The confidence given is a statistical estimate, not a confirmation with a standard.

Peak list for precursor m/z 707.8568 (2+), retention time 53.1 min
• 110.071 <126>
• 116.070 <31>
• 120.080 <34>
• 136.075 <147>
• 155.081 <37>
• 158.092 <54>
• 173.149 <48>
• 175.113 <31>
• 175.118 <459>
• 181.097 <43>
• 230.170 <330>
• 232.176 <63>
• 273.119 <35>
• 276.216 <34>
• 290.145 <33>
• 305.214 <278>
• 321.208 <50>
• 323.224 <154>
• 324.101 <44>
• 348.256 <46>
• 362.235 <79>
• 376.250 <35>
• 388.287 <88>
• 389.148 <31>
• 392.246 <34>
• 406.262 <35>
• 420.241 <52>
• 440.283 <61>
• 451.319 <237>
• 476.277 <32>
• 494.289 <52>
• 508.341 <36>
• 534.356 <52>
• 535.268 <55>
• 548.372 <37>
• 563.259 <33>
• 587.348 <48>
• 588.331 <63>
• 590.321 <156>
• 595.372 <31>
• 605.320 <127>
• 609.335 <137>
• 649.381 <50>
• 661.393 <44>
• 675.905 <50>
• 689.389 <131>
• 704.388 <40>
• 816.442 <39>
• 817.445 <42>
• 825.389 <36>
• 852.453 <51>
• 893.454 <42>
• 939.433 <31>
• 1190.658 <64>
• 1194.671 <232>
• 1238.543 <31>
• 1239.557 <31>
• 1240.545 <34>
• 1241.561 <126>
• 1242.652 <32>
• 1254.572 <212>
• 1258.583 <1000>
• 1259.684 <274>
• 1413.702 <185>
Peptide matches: {"(+304.21)-GNNVYC(+57.02)LDR": "99%"}
PTMs: a TMTpro tag on the N-terminus and carbamidomethylation on C6; Chemical formula: C53[13C]7H96N16[15N]2O19S; Calculated mass: 1413.6995 Da; Intensity explained: 26%; Bond coverage: 7 of 8; From protein: Coatomer subunit alpha (Copa, Q8CIE6); Position in protein: 575-583; Protein's organism: Mus musculus; Precursor neutral mass: 1413.699 Da; Stretches of unproven order: C6-L7
Ion assignments: y1 (175.12); whole tag (305.21); b3 (590.32); imm(Y) (136.08); b4 (689.39); b1 (362.24); y1-NH3 (158.09); b5 (852.45); a4 (661.39); y6 (825.39); y2-NH3 (273.12); y4 (563.26); y2 (290.15); b2 (476.28); internal-C(+57.02)LD (389.15); y7 (939.43)

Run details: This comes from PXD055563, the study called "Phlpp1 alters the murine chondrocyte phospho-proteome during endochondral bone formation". The analysed material came from Mus musculus. Recorded for this sample: material: chondrocytes; extract: total protein (unenriched); fraction: 09. For digestion, trypsin was used. Acquired on Orbitrap Fusion Lumos.